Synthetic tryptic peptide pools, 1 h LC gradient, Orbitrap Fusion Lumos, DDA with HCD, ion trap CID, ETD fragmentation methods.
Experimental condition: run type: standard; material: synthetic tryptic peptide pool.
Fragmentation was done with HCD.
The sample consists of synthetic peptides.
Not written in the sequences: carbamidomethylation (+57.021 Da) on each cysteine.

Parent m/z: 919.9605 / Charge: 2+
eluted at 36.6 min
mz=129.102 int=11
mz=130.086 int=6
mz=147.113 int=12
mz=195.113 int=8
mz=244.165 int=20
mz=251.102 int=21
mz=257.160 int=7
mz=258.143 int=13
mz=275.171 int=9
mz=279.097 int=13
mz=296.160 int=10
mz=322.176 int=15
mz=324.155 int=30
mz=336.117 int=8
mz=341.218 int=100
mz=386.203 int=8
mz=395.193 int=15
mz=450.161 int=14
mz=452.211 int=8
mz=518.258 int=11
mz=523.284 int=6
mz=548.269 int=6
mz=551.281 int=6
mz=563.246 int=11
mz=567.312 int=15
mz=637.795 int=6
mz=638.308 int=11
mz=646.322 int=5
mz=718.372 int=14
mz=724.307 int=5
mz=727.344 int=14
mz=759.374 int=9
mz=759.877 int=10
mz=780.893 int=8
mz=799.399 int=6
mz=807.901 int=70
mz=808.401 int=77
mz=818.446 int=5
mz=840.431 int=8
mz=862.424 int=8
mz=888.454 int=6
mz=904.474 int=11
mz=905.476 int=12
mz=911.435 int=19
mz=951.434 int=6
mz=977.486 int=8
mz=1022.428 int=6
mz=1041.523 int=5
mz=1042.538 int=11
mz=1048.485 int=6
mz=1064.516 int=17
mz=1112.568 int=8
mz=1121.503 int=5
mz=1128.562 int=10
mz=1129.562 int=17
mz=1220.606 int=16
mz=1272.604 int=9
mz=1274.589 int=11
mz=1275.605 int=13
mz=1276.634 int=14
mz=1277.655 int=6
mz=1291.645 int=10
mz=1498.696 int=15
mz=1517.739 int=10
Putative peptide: [-17.0265]-QLPPEAGVSHLCPEPPK, near certain
PTMs: cyclisation to pyroglutamate on the N-terminus; Chemical formula: C82H127N21O25S; Theoretical neutral mass: 1837.9033 Da; Precursor mass error: +1.7 ppm; Bonds covered: 12 of 16; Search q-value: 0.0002
What each peak is: [(147.113, "y1"), (244.165, "y2"), (341.218, "y3"), (567.312, "y5"), (727.344, "y6"), (840.431, "y7"), (977.486, "y8"), (1064.516, "y9"), (1220.606, "y11"), (1291.645, "y12"), (646.322, "y12++"), (1517.739, "y14"), (759.374, "y14++"), (807.901, "y15++"), (322.176, "b3"), (548.269, "b5"), (862.424, "b9"), (1112.568, "b11"), (1272.604, "b12"), (1498.696, "b14"), (129.102, "y1-H2O"), (130.086, "y1-NH3"), (195.113, "int. PP"), (324.155, "int. PPE"), (395.193, "int. PPEA"), (452.211, "int. PPEAG"), (551.281, "int. PPEAGV"), (759.877, "y14++ isotope"), (808.401, "y15++ isotope")]